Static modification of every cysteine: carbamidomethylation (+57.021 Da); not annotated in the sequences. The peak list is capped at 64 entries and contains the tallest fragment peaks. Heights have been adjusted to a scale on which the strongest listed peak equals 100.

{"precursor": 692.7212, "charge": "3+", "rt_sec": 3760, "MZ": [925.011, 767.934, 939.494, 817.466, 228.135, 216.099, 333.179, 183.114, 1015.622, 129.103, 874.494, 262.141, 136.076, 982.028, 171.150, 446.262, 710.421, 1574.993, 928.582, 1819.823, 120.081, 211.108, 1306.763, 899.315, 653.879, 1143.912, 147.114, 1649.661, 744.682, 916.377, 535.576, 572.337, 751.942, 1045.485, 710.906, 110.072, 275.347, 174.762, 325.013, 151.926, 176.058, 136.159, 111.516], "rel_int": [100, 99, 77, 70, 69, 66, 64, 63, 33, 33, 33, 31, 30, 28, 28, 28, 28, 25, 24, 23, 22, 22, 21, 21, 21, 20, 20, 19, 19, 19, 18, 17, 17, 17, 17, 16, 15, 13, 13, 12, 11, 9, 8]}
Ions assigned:
y1 +K 147.114
y2 +D 262.141
y3 +A 333.179
y4 +L 446.262
y8 928.582
y9 +S 1015.622
y10²⁺ +Q 572.337
y11 +Y 1306.763
y11²⁺ 653.879
y12²⁺ +L 710.421
y13²⁺ +D 767.934
y14²⁺ +V 817.466
y15²⁺ +N 874.494
y16²⁺ +T 925.011
y17²⁺ +N 982.028
b2 +LN 228.135
y1-H2O 129.103
b2-NH3 211.108
NT internal 216.099
imm(Y) 136.076
Likeliest peptide: LNTNVDLYQSLQKLLADK
Assignment confidence: 99%
Close rivals: none
Modifications: none
Elemental formula: C92H154N24O30
Monoisotopic mass: 2075.1263 Da
Precursor error: +7.5 ppm
Explained intensity: 63%
Cleavages seen: 14 of 17
Protein match: Mitochondrial intermediate peptidase (MIPEP, Q99797)
Residues: 152-169
Taxon: Homo sapiens
Order not fixed by the main ion series: L11-L14

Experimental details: The sample derives from Homo sapiens. Protein digestion was performed with trypsin. Fragmentation method: HCD.